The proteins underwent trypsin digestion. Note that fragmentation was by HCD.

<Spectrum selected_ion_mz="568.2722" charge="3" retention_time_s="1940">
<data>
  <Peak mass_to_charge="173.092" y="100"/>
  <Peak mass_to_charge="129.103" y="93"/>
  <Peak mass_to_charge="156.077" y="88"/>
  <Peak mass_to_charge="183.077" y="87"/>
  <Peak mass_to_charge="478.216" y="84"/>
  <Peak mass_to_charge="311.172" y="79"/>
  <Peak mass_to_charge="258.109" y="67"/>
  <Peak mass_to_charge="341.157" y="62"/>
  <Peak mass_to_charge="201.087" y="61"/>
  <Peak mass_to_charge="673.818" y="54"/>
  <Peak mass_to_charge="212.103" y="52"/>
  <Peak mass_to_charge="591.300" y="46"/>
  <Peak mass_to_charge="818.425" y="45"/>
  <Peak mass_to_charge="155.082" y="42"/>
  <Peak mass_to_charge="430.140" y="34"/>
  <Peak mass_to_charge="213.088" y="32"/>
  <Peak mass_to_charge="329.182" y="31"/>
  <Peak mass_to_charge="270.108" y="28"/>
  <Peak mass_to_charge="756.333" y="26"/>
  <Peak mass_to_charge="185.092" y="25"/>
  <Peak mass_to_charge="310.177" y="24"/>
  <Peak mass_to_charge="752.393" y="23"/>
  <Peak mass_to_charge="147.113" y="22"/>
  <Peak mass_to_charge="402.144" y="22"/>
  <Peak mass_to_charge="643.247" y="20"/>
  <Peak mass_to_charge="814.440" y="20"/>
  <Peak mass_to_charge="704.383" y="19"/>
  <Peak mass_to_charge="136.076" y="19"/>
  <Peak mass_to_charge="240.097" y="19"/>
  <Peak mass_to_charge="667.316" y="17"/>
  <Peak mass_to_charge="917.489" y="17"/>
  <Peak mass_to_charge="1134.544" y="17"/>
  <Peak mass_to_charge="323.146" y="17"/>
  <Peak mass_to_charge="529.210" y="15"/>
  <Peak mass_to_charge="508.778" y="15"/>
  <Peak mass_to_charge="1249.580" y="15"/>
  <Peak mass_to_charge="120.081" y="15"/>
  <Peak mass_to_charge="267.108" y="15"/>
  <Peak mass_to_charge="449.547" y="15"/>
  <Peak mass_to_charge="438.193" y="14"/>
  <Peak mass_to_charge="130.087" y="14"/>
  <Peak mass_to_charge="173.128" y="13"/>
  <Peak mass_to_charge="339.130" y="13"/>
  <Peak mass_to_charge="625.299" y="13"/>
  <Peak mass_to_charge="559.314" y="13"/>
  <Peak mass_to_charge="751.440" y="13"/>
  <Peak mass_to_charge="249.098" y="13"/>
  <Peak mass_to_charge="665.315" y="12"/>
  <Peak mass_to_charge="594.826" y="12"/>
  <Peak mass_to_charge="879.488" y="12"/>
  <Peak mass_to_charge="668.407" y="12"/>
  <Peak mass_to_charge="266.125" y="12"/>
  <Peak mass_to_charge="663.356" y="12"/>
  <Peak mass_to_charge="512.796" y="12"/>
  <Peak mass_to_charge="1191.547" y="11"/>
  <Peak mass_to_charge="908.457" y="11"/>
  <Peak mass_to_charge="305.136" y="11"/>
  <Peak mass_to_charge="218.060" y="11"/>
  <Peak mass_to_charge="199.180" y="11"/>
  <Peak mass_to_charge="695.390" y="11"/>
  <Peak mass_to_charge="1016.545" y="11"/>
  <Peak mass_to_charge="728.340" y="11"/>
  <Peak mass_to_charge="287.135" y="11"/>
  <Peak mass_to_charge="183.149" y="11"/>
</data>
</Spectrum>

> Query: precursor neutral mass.
First m/z − 1.00728, then × 3: 1701.795 Da.

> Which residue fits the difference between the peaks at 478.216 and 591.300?
Difference 113.084, in line with leucine or isoleucine (L/I) (residue mass 113.084).

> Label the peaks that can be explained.
156.077 y_1 +H
341.157 y_3 +GQ
478.216 y_4 +H
591.300 y_5 +I
704.383 y_6 +I
818.425 y_7 +N
917.489 y_8 +V
1134.544 y_10 +GC(+57.02)
1249.580 y_11 +D
673.818 y_12(2+) +P
201.087 b_2 +EA
258.109 b_3 +G
266.125 y_2-H2O
267.108 y_2-NH3
323.146 y_3-H2O
183.077 b_2-H2O
240.097 b_3-H2O
173.092 a_2
185.092 int(PD-CO)
213.088 int(PD)
218.060 int(GC(+57.02))
270.108 int(PDG)
430.140 int(PDGC(+57.02))
529.210 int(PDGC(+57.02)V)
643.247 int(PDGC(+57.02)VN)

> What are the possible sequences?
EAGVPDGC(+57.02)VNIIHGQH
Estimated probability: 0.99

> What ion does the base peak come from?
m/z 173.092: a_2, the first 2 residues (EA), charge 1+, minus CO.

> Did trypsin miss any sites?
There are none.